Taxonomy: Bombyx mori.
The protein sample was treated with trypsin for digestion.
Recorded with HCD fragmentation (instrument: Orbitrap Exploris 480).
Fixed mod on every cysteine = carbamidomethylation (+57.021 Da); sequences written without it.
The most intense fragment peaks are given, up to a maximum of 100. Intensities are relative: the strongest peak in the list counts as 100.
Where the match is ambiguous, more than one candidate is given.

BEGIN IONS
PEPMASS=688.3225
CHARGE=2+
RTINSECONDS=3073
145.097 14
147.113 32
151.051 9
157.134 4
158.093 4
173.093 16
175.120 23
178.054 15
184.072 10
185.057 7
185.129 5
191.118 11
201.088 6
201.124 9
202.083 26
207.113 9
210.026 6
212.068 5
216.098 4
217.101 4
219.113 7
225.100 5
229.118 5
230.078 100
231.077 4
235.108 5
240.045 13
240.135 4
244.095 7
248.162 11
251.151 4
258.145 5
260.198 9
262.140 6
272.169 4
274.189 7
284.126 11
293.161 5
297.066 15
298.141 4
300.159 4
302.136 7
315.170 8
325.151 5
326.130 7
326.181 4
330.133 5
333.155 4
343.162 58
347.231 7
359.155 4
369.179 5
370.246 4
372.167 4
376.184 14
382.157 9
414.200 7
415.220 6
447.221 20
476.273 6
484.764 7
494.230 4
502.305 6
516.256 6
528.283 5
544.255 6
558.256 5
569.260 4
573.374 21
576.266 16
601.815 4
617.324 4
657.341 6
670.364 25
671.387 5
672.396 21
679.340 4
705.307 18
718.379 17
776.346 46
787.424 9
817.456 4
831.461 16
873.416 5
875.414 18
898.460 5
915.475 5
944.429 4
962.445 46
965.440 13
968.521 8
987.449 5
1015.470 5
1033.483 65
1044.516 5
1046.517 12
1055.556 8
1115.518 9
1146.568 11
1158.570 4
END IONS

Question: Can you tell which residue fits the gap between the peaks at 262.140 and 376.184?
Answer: A residue mass of 114.043, that of asparagine (N), matches the observed gap of 114.044.

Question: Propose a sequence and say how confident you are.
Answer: NDIASVAEEANDK - 99%

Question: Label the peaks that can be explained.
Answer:
* 147.113 = y1
* 262.140 = y2
* 376.184 = y3
* 447.221 = y4
* 576.266 = y5
* 705.307 = y6
* 776.346 = y7
* 875.414 = y8
* 962.445 = y9
* 1033.483 = y10
* 1146.568 = y11
* 230.078 = b2
* 343.162 = b3
* 414.200 = b4
* 359.155 = y3-17
* 558.256 = y5-18
* 944.429 = y9-18
* 1015.470 = y10-18
* 212.068 = b2-18
* 325.151 = b3-18
* 202.083 = a2
* 315.170 = a3
* 157.134 = internal IA-28
* 185.129 = internal IA
* 201.088 = internal AE
* 201.124 = internal DI-28
* 229.118 = internal DI
* 240.135 = internal ASV-18
* 258.145 = internal ASV
* 300.159 = internal DIA
* 330.133 = internal AEE
Probable co-eluting peptide: TAFSHLTDNQIK, 2+, precursor 687.85. Ions: b2 173.093, y2 260.198, b5 544.255, y5 617.324, b6 657.341, y6 718.379, y7 831.461, b8 873.416, y8 968.521, y9 1055.556, b10 1115.518